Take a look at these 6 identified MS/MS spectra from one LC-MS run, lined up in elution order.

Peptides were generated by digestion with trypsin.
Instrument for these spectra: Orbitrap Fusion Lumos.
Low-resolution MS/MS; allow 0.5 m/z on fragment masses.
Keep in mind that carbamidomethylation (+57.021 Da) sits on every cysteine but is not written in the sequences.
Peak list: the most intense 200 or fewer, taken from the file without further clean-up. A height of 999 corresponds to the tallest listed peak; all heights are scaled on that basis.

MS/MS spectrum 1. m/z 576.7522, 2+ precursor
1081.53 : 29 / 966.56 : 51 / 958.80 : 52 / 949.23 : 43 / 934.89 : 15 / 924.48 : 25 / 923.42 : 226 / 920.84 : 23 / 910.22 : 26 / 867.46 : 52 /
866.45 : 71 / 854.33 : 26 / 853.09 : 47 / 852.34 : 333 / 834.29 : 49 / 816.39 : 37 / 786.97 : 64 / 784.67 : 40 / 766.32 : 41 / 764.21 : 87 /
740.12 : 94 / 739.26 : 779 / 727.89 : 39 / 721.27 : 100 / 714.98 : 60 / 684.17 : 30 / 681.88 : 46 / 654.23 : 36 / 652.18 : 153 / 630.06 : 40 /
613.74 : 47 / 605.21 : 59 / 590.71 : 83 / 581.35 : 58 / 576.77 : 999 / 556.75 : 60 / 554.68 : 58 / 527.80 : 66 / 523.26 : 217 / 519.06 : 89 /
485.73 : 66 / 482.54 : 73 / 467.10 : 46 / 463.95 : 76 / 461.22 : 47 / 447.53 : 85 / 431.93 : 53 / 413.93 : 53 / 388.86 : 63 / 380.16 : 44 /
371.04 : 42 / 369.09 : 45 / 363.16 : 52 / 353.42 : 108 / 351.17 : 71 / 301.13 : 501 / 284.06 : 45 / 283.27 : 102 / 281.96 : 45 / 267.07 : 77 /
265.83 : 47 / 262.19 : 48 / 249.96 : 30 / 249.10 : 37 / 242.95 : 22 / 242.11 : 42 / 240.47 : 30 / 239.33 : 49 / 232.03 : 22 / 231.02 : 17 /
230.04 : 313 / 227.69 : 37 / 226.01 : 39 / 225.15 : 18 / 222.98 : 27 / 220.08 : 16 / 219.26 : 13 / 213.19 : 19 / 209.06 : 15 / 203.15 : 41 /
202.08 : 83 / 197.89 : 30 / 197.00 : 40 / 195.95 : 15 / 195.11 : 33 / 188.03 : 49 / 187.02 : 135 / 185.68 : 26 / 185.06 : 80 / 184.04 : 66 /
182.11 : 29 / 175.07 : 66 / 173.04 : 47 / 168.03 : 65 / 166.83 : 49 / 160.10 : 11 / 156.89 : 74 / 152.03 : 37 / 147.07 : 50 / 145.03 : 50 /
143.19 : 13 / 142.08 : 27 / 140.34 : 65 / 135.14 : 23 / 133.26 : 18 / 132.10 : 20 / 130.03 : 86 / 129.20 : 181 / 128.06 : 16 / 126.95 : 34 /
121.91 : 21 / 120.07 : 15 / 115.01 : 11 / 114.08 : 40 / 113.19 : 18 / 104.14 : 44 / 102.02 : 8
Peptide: NDALSECTSR, very strong
Modifications: only the fixed ones; Chemical formula: C43H73N15O20S; Intensity explained: 34%; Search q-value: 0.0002; Measured neutral mass: 1151.490 Da
Identified fragments:
- 739.26: y6
- 301.13: b3
- 852.34: y7
- 230.04: b2
- 923.42: y8
- 523.26: y4
- 652.18: y5
- 721.27: y6-H2O
- 740.12: y6 13C
- 202.08: a2
- 175.07: y1
- 363.16: y3
- 262.19: y2
- 924.48: y8 13C

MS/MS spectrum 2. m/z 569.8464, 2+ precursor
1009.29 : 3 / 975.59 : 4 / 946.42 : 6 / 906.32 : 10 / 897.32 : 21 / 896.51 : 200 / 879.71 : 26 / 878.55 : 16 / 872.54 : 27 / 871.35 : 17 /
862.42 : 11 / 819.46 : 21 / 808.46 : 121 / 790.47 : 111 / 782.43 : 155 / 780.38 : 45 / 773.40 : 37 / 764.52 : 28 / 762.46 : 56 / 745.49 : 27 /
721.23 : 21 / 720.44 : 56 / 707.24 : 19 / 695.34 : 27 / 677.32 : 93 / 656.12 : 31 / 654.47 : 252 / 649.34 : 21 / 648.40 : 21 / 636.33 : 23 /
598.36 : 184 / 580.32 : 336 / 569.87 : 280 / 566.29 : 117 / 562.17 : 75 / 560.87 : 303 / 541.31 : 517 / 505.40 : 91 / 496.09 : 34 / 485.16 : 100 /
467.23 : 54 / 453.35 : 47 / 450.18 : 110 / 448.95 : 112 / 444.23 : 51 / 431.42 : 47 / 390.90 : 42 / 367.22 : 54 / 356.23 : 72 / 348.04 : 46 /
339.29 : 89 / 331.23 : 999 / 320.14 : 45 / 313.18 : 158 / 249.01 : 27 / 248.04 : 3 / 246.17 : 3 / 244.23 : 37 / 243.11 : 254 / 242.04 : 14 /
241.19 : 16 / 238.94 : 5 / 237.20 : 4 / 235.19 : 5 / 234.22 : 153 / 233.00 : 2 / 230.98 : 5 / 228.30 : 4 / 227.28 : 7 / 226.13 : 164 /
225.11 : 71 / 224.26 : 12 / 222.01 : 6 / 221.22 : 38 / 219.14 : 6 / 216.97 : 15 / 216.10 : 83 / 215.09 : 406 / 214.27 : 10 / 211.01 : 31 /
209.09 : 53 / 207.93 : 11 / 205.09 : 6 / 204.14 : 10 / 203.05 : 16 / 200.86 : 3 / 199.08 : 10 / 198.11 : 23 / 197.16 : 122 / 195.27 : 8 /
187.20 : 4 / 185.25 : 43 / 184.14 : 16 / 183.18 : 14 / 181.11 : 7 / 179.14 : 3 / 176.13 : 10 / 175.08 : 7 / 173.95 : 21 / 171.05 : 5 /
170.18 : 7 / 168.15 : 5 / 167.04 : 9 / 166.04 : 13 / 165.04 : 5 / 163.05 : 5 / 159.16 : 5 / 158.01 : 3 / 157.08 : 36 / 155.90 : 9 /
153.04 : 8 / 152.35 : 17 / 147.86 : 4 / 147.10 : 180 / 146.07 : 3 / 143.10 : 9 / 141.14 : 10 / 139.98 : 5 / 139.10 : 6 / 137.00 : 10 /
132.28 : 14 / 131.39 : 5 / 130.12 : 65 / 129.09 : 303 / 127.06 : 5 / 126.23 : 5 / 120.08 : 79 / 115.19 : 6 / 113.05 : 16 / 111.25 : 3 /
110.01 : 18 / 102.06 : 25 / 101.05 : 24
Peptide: ELNKLPLPSK, very strong
Modifications: none; Chemical formula: C52H91N13O15; Intensity explained: 68%; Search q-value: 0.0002; Measured neutral mass: 1137.678 Da
Identified fragments:
- 331.23: y3
- 541.31: y5
- 215.09: a2
- 580.32: b5-H2O
- 129.09: y1-H2O
- 560.87: p-H2O++
- 243.11: b2
- 654.47: y6
- 896.51: y8
- 598.36: b5
- 147.10: y1
- 226.13: b2-NH3
- 313.18: y3-H2O
- 782.43: y7
- 234.22: y2
- 808.46: b7
- 448.95: y8++
- 790.47: b7-H2O
- 485.16: b4
- 677.32: b6-H2O
- 505.40: y9++
- 339.29: b3-H2O or b6-H2O++
- 225.11: b2-H2O
- 467.23: b4-H2O
- 444.23: y4
- 764.52: y7-H2O
- 695.34: b6
- 102.06: a1
- 636.33: y6-H2O
- 897.32: y8 13C

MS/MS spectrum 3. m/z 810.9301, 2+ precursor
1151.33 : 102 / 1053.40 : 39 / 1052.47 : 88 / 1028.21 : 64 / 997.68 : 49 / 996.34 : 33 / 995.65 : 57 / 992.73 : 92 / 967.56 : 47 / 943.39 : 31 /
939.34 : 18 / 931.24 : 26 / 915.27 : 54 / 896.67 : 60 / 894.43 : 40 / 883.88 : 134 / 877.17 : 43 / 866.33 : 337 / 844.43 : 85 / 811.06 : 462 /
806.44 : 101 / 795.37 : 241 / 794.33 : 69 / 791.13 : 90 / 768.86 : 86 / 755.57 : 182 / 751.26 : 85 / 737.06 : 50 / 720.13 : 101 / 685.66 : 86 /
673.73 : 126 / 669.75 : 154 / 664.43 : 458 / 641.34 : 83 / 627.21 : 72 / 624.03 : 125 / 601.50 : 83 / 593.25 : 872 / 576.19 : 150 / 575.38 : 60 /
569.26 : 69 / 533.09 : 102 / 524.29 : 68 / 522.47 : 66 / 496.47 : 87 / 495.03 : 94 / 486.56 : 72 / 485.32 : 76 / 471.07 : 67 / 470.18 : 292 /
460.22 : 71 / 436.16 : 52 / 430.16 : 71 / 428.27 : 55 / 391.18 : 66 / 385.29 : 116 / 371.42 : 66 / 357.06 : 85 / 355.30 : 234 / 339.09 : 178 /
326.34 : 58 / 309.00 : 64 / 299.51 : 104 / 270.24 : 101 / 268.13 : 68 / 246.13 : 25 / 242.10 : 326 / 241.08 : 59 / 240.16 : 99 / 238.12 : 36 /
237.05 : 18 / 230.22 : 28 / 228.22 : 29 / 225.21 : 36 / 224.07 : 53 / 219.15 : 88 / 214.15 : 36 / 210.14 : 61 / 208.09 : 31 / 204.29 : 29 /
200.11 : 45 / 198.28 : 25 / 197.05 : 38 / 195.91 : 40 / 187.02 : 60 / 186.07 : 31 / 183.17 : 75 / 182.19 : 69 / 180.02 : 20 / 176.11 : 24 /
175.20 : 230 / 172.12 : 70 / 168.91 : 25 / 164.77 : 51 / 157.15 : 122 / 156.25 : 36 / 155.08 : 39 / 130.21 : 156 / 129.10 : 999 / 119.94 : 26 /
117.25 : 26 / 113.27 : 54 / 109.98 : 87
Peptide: LKLDVGEAMAPPSHR, very strong
Modifications: none; Chemical formula: C70H117N21O21S; Intensity explained: 37%; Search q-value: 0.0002; Measured neutral mass: 1619.846 Da
Identified fragments:
- 593.25: y5
- 664.43: y6
- 866.33: y8
- 242.10: b2
- 470.18: b4
- 795.37: y7
- 355.30: b3
- 175.20: y1
- 755.57: b7
- 576.19: y5-NH3 or y11++
- 157.15: y1-H2O
- 1151.33: y11
- 1052.47: y10
- 109.98: imm. H
- 569.26: b5
- 471.07: b4 13C
- 224.07: b2-H2O
- 1053.40: y10 13C
- 214.15: a2
- 939.34: b9-H2O

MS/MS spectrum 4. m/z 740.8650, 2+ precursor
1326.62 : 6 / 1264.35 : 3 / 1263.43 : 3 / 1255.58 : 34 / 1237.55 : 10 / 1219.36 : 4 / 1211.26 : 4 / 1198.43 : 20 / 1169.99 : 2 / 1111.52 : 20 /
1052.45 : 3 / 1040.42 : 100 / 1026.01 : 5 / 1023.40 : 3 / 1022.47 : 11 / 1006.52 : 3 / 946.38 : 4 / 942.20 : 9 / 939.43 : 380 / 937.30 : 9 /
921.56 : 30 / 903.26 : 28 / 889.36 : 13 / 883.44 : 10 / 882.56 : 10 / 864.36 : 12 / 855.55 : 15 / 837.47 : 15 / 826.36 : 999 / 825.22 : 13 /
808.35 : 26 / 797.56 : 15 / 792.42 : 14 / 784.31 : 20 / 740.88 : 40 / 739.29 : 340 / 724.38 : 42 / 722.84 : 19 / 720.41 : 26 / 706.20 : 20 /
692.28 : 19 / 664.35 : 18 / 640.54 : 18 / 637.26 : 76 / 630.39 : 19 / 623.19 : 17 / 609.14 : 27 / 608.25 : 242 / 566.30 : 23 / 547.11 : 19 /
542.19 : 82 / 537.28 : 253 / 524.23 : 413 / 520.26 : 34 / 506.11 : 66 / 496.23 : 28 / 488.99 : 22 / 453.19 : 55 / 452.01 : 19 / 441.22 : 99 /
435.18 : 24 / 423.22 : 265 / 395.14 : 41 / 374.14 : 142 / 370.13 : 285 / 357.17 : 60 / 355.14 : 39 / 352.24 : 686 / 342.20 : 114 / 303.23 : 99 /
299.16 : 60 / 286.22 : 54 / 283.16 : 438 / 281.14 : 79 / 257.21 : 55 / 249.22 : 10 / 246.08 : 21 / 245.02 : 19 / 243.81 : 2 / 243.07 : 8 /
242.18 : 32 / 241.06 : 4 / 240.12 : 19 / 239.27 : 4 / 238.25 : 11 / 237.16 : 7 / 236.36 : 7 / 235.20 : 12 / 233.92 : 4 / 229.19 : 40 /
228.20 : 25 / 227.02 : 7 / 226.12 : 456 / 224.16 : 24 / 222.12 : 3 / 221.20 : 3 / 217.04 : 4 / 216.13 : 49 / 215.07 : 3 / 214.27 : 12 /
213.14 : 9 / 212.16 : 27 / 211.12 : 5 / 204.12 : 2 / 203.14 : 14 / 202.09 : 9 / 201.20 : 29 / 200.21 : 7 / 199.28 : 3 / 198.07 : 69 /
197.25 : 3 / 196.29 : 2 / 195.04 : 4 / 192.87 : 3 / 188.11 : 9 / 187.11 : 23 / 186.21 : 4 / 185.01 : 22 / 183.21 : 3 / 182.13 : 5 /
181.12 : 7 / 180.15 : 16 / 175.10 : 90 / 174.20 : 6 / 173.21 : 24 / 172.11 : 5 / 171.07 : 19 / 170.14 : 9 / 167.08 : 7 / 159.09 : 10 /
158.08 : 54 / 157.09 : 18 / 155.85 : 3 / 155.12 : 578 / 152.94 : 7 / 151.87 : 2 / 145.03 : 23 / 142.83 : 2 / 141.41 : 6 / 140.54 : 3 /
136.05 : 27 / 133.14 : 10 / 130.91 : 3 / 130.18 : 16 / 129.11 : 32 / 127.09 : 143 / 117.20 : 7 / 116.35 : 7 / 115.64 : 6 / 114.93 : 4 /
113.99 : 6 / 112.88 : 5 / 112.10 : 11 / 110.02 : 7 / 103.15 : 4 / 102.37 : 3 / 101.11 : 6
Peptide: GPAGSPTSSCPLPPR, strong
Modifications: only the fixed ones; Chemical formula: C62H101N19O21S; Intensity explained: 48%; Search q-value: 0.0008; Measured neutral mass: 1479.715 Da
Identified fragments:
- 826.36: y7
- 352.24: b5-H2O
- 155.12: b2
- 226.12: b3
- 283.16: b4
- 370.13: b5
- 127.09: a2
- 342.20: a5
- 175.10: y1
- 637.26: b8-H2O
- 198.07: a3
- 158.08: y1-NH3
- 724.38: b9-H2O
- 1255.58: y12
- 808.35: y7-H2O

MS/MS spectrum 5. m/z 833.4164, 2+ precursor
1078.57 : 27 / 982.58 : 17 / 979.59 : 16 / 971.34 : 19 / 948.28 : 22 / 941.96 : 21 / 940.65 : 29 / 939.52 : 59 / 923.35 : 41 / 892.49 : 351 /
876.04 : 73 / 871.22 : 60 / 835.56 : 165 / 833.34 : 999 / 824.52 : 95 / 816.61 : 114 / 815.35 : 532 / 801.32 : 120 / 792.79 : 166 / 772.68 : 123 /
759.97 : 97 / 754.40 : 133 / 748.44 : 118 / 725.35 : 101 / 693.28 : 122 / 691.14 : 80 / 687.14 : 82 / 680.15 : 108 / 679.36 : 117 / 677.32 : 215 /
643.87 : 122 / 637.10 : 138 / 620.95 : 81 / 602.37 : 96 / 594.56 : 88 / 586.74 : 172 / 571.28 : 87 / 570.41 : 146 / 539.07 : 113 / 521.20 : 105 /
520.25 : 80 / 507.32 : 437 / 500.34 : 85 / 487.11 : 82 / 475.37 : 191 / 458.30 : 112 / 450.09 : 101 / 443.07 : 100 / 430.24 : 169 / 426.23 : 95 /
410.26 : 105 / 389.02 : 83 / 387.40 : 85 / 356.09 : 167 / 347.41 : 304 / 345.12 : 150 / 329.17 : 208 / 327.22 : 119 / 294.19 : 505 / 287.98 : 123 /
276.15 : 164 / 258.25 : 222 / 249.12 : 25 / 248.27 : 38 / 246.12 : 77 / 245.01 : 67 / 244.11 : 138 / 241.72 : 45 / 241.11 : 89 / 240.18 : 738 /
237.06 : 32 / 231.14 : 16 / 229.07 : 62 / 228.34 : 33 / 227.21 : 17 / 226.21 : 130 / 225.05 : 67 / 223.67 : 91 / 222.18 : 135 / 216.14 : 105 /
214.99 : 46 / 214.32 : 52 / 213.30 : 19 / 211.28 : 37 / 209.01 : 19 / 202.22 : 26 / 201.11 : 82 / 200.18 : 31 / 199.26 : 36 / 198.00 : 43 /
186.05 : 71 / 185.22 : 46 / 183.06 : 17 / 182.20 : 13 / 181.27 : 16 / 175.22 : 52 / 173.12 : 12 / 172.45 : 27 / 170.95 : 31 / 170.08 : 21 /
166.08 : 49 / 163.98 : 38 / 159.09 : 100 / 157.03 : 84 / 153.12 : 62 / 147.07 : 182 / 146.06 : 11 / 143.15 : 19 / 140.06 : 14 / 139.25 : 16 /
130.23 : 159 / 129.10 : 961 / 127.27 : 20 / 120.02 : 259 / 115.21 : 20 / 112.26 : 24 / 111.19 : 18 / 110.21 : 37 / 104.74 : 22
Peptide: EKSQDWGSAGLGGVFK, very strong
Modifications: none; Chemical formula: C74H112N20O24; Intensity explained: 37%; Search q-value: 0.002; Measured neutral mass: 1664.818 Da
Identified fragments:
- 129.10: y1-H2O
- 240.18: b2-H2O
- 294.19: y2
- 507.32: y5
- 892.49: y10
- 120.02: imm. F
- 258.25: b2
- 677.32: y7
- 147.07: y1
- 835.56: y9
- 276.15: y2-H2O
- 345.12: b3
- 570.41: b5-H2O
- 327.22: b3-H2O
- 748.44: y8
- 450.09: y4
- 159.09: imm. W
- 602.37: y6-H2O
- 824.52: p-H2O++
- 1078.57: y11

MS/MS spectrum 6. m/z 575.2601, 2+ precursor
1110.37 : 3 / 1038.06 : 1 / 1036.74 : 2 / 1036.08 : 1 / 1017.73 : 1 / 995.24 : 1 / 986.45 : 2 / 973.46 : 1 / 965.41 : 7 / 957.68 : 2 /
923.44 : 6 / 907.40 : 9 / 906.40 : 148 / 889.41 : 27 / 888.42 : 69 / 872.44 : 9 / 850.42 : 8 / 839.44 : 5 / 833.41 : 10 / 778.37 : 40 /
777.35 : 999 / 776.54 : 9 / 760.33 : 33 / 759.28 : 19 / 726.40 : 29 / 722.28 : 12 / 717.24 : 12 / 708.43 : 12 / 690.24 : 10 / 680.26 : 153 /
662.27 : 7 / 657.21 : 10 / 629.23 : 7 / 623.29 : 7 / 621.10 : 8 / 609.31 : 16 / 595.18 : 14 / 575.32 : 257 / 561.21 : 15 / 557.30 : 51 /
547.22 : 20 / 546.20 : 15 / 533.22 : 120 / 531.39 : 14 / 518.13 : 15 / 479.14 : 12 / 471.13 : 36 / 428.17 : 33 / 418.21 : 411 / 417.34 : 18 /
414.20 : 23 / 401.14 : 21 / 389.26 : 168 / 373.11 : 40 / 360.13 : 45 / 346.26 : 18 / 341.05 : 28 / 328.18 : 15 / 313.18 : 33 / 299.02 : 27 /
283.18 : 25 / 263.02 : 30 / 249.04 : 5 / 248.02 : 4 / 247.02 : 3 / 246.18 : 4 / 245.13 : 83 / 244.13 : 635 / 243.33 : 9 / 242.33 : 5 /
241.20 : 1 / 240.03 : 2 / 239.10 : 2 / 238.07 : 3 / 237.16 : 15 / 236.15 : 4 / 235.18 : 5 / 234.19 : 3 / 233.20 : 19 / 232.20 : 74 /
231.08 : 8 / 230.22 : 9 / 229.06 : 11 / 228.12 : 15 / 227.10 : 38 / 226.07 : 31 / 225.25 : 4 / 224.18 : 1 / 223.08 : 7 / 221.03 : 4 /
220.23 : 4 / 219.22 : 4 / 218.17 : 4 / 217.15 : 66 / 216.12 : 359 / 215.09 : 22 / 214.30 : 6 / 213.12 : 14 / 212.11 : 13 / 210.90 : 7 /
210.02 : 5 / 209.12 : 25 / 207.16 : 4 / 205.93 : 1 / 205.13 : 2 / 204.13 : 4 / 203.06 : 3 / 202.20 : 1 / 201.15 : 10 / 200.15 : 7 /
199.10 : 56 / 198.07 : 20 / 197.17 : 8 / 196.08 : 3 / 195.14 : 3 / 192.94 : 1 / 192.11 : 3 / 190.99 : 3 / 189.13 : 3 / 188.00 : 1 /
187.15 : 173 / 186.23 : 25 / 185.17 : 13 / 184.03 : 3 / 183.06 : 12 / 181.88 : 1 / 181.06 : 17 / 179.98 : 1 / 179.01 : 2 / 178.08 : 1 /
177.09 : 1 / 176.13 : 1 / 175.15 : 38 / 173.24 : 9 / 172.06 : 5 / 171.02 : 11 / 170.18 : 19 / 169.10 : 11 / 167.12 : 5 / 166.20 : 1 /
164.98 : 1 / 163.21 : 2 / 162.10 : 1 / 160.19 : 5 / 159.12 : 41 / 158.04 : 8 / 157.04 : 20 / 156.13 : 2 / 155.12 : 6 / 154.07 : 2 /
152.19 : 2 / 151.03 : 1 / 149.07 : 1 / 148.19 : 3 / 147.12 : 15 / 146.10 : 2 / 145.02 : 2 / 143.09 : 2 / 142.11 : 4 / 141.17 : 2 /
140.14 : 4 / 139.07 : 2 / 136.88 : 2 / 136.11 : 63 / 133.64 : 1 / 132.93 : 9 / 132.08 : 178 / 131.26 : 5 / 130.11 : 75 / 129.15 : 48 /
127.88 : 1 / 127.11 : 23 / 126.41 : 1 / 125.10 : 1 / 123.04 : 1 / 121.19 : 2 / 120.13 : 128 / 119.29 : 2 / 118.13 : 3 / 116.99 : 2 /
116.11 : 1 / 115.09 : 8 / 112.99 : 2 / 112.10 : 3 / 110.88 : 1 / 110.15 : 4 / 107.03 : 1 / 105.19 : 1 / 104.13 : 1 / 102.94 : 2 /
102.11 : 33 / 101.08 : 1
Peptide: GWEPFDWGR, very strong
Modifications: none; Chemical formula: C55H68N14O14; Intensity explained: 60%; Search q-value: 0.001; Measured neutral mass: 1148.506 Da
Identified fragments:
- 777.35: y6
- 244.13: b2
- 418.21: y3
- 216.12: a2
- 389.26: y6++
- 680.26: y5
- 906.40: y7
- 120.13: imm. F
- 533.22: y4
- 232.20: y2
- 888.42: y7-H2O
- 159.12: imm. W
- 373.11: b3
- 778.37: y6 13C
- 227.10: b2-NH3
- 175.15: y1
- 760.33: y6-NH3
- 226.07: b2-H2O
- 215.09: y2-NH3
- 401.14: y3-NH3
- 907.40: y7 13C